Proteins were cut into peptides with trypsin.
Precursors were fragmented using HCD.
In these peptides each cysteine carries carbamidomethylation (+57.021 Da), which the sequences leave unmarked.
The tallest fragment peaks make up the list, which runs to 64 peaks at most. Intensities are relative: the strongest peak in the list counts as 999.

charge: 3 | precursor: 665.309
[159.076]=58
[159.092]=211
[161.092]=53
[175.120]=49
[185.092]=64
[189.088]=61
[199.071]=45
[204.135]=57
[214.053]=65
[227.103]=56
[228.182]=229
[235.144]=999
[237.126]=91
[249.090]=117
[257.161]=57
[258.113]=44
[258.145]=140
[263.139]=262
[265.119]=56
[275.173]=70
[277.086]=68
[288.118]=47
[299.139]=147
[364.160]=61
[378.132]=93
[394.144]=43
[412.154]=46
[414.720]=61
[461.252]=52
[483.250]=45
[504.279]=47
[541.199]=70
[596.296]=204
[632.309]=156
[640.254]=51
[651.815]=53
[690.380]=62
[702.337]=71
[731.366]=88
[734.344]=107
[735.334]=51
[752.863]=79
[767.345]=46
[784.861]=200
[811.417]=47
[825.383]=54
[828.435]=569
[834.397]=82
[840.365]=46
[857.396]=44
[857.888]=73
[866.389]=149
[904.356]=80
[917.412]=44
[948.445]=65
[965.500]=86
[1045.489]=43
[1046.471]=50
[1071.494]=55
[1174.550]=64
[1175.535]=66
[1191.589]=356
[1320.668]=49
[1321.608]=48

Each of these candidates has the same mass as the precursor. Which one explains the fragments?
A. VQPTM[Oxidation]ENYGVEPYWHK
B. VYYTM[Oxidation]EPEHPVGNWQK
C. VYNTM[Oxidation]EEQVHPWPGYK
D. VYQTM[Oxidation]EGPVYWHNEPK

VYYTM[Oxidation]EPEHPVGNWQK, choice B. Tally of matched b and y ions: 1 for A, 14 for B, 2 for C and 2 for D.

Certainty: secure
Interpreted peaks: 275.173: y2, 461.252: y3, 632.309: y5, 828.435: y7, 414.720: y7(2+), 965.500: y8, 483.250: y8(2+), 1191.589: y10, 596.296: y10(2+), 734.344: y12(2+), 784.861: y13(2+), 866.389: y14(2+), 263.139: b2, 767.345: b13(2+), 257.161: y2-H2O, 258.145: y2-NH3, 811.417: y7-NH3, 1174.550: y10-NH3, 651.815: y11-H2O(2+), 702.337: y12-CH4SO(2+), 752.863: y13-CH4SO(2+), 834.397: y14-CH4SO(2+), 857.396: y14-H2O(2+), 857.888: y14-NH3(2+), 235.144: a2, 227.103: internal EP, 249.090: internal TM[Oxidation], 265.119: internal YT, 277.086: internal M[Oxidation]E, 364.160: internal PEH, 378.132: internal TM[Oxidation]E, 394.144: internal YTM[Oxidation]-H2O, 412.154: internal YTM[Oxidation], 541.199: internal YTM[Oxidation]E, 159.092: immonium W